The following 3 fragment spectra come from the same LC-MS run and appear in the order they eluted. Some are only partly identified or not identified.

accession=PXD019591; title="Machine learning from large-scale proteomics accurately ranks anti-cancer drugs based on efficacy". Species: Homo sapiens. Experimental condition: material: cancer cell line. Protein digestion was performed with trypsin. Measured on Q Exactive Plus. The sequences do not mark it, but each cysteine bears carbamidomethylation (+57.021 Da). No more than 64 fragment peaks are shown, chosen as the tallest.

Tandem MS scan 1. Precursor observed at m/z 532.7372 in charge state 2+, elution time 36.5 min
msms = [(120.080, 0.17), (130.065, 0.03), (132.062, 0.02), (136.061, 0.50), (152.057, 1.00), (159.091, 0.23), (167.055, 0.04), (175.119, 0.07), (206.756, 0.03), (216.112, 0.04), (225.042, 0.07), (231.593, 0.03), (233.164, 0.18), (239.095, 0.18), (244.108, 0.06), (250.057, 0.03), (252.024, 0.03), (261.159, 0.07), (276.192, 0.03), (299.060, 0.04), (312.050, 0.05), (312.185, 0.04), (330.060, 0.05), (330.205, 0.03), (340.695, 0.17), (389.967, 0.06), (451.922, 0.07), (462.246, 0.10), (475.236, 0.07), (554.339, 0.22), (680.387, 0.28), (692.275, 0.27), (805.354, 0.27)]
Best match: unidentified

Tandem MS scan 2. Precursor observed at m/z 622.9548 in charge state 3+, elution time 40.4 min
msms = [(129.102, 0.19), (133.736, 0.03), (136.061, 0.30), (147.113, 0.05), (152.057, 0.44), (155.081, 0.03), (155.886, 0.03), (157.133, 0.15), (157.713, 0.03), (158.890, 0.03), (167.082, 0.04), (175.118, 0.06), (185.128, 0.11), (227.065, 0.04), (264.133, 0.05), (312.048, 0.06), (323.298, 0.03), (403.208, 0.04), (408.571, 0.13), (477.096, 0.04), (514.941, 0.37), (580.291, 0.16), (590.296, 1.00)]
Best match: no peptide assigned

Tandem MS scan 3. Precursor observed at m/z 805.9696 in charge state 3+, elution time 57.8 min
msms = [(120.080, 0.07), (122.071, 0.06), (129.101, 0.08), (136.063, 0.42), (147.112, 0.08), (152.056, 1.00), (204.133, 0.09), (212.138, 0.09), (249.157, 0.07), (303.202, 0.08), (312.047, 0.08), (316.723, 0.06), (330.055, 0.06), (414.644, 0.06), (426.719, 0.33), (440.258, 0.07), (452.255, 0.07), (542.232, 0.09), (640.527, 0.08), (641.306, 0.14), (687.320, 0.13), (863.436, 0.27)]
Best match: no confident match